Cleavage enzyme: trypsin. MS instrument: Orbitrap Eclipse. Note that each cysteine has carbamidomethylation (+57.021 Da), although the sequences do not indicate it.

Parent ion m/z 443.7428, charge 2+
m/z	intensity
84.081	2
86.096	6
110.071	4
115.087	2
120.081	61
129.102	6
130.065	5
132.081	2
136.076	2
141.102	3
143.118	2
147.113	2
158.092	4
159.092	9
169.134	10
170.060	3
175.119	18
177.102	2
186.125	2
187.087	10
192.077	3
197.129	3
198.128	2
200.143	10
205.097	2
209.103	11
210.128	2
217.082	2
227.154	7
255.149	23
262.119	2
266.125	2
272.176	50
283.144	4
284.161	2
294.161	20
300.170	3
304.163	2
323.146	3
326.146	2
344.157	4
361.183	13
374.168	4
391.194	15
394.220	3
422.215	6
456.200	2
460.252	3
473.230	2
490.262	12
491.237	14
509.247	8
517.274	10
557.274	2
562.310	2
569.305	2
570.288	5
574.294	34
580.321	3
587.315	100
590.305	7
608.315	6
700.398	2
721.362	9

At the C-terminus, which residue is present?
Arginine (R)

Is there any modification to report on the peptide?
No modifications to list.

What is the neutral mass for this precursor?
The value is 885.471 Da, the product of (m/z − 1.00728) and 2.

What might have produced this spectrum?
1. WIPVSER	0.99

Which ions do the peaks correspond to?
86.096 immonium L/I
158.092 y1-NH3
159.092 immonium W
169.134 int PV-CO
175.119 y1
197.129 int PV
217.082 int SE
272.176 a2
284.161 int PVS
294.161 y5(2+)
300.170 b2
304.163 y2
374.168 y3-NH3
391.194 y3
490.262 y4
569.305 y5-H2O
570.288 y5-NH3
587.315 y5
700.398 y6